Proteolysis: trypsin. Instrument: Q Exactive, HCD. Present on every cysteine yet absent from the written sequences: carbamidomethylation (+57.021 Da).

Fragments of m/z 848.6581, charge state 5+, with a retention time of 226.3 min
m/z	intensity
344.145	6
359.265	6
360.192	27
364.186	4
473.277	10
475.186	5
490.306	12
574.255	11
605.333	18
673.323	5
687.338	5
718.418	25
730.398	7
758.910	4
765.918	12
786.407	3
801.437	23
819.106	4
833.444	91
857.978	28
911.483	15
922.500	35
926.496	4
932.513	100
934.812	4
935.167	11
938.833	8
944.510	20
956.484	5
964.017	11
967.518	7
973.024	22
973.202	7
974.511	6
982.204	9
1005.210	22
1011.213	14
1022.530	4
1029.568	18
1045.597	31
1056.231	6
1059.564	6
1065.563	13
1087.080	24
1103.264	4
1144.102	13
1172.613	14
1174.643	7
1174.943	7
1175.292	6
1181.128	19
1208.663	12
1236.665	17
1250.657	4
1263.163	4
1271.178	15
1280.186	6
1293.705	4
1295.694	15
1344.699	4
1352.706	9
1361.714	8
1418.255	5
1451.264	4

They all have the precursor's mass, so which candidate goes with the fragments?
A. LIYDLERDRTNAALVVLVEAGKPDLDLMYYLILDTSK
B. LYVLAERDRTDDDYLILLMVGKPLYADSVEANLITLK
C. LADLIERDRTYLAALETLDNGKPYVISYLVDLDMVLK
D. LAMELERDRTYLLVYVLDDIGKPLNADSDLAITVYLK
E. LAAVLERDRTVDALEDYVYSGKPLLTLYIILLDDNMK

Answer: C
Compare the matched b and y ions: 2 for A, 2 for B, 29 for C, 2 for D and 3 for E.

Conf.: 99%
Fragment annotation: y8 (932.513); y7 (833.444); b16^2 (922.500); y9 (1045.597); b15^2 (857.978); int PYV (360.192); y6 (718.418); b19^2 (1087.080); b14^2 (801.437); b17^2 (973.024); b25^3 (944.510); y5 (605.333); b18^2 (1029.568); b22^2 (1236.665); y11 (1295.694); b24^3 (911.483); b21^2 (1172.613); b27^3 (1011.213); b20^2 (1144.102); b28^3 (1065.563); b13^2 (765.918); y4 (490.306); y10 (1208.663); b17-H2O^2 (964.017); y4-NH3 (473.277); b26^3 (982.204); b12^2 (730.398); int DLD (344.145); y3 (359.265); int DLDM (475.186); int ISY (364.186); b29^3 (1103.264); b33^3 (1250.657); b8 (926.496); y22^2 (1263.163)